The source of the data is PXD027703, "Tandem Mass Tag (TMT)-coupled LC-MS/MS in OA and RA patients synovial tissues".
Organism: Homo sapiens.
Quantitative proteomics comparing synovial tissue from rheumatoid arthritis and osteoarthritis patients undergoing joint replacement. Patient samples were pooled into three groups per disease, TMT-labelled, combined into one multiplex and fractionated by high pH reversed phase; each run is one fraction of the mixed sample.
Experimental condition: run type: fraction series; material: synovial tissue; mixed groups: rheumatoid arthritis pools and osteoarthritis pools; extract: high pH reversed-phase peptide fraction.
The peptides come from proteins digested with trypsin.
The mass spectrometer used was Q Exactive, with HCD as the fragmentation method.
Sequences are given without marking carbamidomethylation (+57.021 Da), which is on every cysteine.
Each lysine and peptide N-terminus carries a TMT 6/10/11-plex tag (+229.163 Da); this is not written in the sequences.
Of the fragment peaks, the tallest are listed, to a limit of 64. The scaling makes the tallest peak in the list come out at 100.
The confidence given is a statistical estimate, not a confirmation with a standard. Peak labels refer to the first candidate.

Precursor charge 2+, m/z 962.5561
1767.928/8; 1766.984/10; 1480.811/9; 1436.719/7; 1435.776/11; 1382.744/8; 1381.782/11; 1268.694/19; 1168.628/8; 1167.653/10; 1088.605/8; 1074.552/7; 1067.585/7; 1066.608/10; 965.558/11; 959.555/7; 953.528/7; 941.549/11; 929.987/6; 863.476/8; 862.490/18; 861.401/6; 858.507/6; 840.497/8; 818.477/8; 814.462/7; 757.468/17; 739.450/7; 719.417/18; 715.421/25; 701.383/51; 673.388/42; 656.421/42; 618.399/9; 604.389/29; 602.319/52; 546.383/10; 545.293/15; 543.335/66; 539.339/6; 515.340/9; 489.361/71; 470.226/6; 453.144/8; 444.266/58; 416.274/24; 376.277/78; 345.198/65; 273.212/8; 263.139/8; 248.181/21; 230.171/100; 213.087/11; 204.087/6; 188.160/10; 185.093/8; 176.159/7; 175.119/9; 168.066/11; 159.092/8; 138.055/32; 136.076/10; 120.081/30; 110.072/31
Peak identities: imm F = 120.08 | intact tag = 230.17 | b1+ = 345.20 | y1+ = 376.28 | a2+ = 416.27 | b2+ = 444.27 | y2+ = 489.36 | a3+ = 515.34 | b3+ = 543.34 | y3+ = 604.39 | b4+ = 656.42 | y4+ = 719.42 | b5-H2O+ = 739.45 | b5+ = 757.47 | y5+ = 818.48 | b6-H2O+ = 840.50 | b6+ = 858.51 | b7-H2O+ = 941.55 | b7+ = 959.56 | y6+ = 965.56 | y7+ = 1066.61 | y8+ = 1167.65 | y9+ = 1268.69 | y10+ = 1381.78
Top hit: DVVLTTTFVDDIK
Certainty: near certain
Close rivals: none in contention
Chemical formula: C82[13C]8H148N16[15N]2O27
Monoisotopic mass: 1923.0970 Da
Precursor mass error: +0.3 ppm
Share of listed intensity explained: 57%
Bonds covered: 12 of 12
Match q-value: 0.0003
Measured neutral mass: 1923.098 Da